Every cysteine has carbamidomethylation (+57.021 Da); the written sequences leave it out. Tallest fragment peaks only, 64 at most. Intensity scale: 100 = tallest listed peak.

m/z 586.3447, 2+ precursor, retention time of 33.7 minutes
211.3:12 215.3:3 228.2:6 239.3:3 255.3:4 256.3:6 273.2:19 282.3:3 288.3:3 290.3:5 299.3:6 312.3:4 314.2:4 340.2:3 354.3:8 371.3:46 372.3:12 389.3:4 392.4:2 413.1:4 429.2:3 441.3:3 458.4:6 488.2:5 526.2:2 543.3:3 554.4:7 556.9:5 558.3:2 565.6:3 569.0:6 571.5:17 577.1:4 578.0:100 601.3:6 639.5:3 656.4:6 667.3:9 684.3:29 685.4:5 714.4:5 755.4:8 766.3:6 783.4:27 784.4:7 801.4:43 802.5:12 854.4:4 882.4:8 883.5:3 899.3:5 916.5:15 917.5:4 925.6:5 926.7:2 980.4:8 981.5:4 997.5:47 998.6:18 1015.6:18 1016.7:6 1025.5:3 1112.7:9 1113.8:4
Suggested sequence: RVDSLLVVDR
Est. probability: 99%
PTMs: none; Formula: C50H90N16O16; Explained intensity: 65%; Bond coverage: 9 of 9; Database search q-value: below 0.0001; Species: Bacillus subtilis; Neutral mass: 1170.675 Da; Residues the ladder does not order: none
Fragment annotation: 997.5 b_9, 371.3 b_3, 801.4 y_7, 684.3 b_6, 783.4 b_7, 273.2 y_2-NH3, 998.6 b_9 iso1, 1015.6 y_9, 571.5 b_5, 916.5 y_8, 372.3 b_3 iso1, 802.5 y_7 iso1, 667.3 b_6-NH3, 980.4 b_9-NH3, 354.3 b_3-NH3, 755.4 a_7, 882.4 b_8, 1016.7 y_9 iso1, 458.4 b_4, 256.3 b_2, 601.3 y_5, 228.2 a_2, 656.4 a_6, 685.4 b_6 iso1, 488.2 y_4, 290.3 y_2, 714.4 y_6, 389.3 y_3, 917.5 y_8 iso1, 981.5 b_9-NH3 iso1, 239.3 b_2-NH3, 883.5 b_8 iso1, 441.3 b_4-NH3, 543.3 a_5

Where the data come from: Sample origin: Bacillus subtilis subsp. subtilis NCIB 3610 = ATCC 6051 = DSM 10. Recorded for this sample: strain: NCIB 3610; material: pellicle biofilm cells; time: 32 h. Digested with trypsin. The spectra were recorded with HCD fragmentation. Low-resolution MS/MS; allow 0.5 m/z on fragment masses.